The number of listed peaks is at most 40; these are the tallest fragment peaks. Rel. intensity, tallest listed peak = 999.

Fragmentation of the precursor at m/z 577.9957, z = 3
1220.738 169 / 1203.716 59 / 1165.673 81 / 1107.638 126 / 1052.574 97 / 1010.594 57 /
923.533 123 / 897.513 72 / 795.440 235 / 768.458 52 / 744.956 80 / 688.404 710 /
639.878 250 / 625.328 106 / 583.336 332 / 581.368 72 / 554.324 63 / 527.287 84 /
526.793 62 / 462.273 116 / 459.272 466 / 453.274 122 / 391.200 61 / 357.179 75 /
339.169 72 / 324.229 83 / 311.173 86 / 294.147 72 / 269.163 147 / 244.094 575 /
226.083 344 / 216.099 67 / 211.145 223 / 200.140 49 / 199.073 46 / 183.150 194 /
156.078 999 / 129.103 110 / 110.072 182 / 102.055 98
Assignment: ENLPLLEKGIENLIH
Reliability: 0.99
Modifications: none; Molecular formula: C78H130N20O24; Monoisotopic mass: 1730.9567 Da; Share of listed intensity explained: 86%; Bond coverage: 10 of 14; Neutral mass: 1730.965 Da; Stretches of unproven order: E1-N2, G9-I10, E11-L13
Peak annotations:
1220.738 169 "n/a" / 1203.716 59 "n/a" / 1165.673 81 "y10+" / 1107.638 126 "b10+" / 1052.574 97 "y9+" / 1010.594 57 "n/a" /
923.533 123 "y8+" / 897.513 72 "n/a" / 795.440 235 "y7+" / 768.458 52 "n/a" / 744.956 80 "n/a" / 688.404 710 "y12++" /
639.878 250 "y11++" / 625.328 106 "y5+" / 583.336 332 "y10++" / 581.368 72 "int(PLLEK)" / 554.324 63 "b10++" / 527.287 84 "n/a" /
526.793 62 "y9++" / 462.273 116 "y8++" / 459.272 466 "y12+++" / 453.274 122 "int(PLLE)" / 391.200 61 "n/a" / 357.179 75 "b3+" /
339.169 72 "b3-H2O+" / 324.229 83 "int(LPL)" / 311.173 86 "n/a" / 294.147 72 "n/a" / 269.163 147 "y2+" / 244.094 575 "b2+" /
226.083 344 "b2-H2O+" / 216.099 67 "a2+" / 211.145 223 "int(LP)" / 200.140 49 "n/a" / 199.073 46 "n/a" / 183.150 194 "int(LP-CO)" /
156.078 999 "y1+" / 129.103 110 "n/a" / 110.072 182 "immonium H" / 102.055 98 "a1+"

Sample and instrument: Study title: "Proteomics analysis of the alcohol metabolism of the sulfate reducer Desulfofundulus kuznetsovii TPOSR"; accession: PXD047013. The material is from Desulfofundulus sp. TPOSR. Experimental condition: strain: TPOSR (DSM 110707); genome: GCF_011393055.1; material: cells; treatment: methanol (20 mM) as electron donor; time: mid-exponential phase. The protease here was trypsin. Instrument: Orbitrap Exploris 480 (fragmentation by HCD).